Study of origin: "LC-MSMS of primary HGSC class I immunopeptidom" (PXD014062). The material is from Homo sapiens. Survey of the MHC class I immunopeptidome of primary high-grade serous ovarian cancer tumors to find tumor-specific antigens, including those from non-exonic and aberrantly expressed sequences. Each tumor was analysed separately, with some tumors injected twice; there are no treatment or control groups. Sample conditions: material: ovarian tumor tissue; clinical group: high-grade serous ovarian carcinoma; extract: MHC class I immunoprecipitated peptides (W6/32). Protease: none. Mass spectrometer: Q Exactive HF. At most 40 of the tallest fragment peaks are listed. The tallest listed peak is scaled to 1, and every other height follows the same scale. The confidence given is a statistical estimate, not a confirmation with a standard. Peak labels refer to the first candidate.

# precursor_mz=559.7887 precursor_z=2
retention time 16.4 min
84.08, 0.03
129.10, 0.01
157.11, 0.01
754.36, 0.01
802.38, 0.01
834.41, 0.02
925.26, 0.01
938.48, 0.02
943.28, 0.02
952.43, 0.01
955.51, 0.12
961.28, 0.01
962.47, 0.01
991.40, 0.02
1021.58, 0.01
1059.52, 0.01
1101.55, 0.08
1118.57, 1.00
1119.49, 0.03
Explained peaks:
m/z 834.41: y(7)
m/z 962.47: y(8) +Q
m/z 1118.57: precursor
Suggested sequence: RQPRPSSQY
Assignment confidence: 0.90
Alternatives: none in contention
Mods: none
Molecular formula: C47H75N17O15
Theoretical neutral mass: 1117.5629 Da
Intensity explained: 71%
Cleavages seen: 2 of 8
Protein match: Rho GTPase-activating protein 4 (ARHGAP4, P98171)
Organism: Homo sapiens
Order taken from the database: P3-Y9